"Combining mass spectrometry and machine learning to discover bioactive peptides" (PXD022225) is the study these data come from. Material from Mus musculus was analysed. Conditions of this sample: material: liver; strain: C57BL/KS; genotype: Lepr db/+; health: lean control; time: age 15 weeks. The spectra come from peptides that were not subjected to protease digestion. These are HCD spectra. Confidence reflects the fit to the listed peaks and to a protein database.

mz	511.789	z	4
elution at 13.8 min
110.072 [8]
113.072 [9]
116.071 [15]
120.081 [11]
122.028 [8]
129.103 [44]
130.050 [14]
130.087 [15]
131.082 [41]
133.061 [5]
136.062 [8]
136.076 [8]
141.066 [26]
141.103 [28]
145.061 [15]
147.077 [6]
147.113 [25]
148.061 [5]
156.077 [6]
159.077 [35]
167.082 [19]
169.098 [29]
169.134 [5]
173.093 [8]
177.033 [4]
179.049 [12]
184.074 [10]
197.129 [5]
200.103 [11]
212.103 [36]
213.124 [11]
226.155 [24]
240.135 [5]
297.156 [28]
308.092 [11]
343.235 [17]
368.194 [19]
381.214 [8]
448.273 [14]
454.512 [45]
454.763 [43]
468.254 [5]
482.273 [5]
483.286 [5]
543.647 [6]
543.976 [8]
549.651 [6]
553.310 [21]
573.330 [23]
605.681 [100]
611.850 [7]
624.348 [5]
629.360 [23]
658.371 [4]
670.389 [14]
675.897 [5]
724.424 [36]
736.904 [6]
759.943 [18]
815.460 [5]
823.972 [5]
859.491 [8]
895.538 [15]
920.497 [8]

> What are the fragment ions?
{"y1-H2O": 129.103, "y1-NH3": 130.087, "a2": 131.082, "b2-H2O": 141.066, "int. AP-CO": 141.103, "y1": 147.113, "b2": 159.077, "int. AP": 169.098, "int. PV-CO": 169.134, "int. PV": 197.129, "int. AQ": 200.103, "b3-H2O": 212.103, "int. PK": 226.155, "int. APA": 240.135, "int. PAQ": 297.156, "y3": 343.235, "int. APAQ": 368.194, "y9++": 448.273, "y19++++": 454.512, "y19++++ M+1": 454.763, "int. PKGAQ": 482.273, "y15+++": 483.286, "y17+++": 549.651, "int. PKGAQA": 553.310, "y18+++": 573.330, "y19+++": 605.681, "y13++": 611.850, "y20+++": 629.360, "y21+++": 658.371, "y7": 670.389, "y14++": 675.897, "y15++": 724.424, "y16++": 759.943, "y17-NH3++": 815.460, "y17++": 823.972, "y18++": 859.491, "y9": 895.538}

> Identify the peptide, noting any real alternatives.
ASAPAQAPKGAQAPKGAQAPVK
Reliability: 0.99
Other possibilities: none found